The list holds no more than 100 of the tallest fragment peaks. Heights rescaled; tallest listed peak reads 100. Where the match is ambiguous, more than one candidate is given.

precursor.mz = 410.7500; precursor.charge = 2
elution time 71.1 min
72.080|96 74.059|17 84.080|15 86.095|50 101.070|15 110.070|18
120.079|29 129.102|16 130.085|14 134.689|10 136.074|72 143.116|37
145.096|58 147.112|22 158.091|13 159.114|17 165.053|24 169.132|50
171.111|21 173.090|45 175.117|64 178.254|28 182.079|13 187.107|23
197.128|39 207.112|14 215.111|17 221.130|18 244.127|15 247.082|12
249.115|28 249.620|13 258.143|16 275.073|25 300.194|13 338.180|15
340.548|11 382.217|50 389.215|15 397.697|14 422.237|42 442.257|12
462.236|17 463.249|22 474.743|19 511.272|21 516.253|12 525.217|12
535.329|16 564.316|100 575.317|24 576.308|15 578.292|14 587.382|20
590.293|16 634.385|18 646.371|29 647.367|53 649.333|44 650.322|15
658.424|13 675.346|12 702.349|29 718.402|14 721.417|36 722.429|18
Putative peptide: VSVIFQK (prob. 95%)
Modified residues: none | Share of listed intensity explained: 26% | Backbone bonds with an ion: 5 of 6 | Neutral mass: 819.485 Da
Peak annotations: imm(V) = 72.080; imm(K-NH3) = 84.080; imm(L/I) = 86.095; imm(Q) = 101.070; imm(F) = 120.079; y1-H2O = 129.102; y1-NH3 = 130.085; y1 = 147.112; a2 = 159.114; b2 = 187.107; y2-NH3 = 258.143; internal IFQ = 389.215; y3 = 422.237; y4 = 535.329; y5 = 634.385; y6 = 721.417

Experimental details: The enzyme used for digestion was trypsin. Ion dissociation was performed by HCD.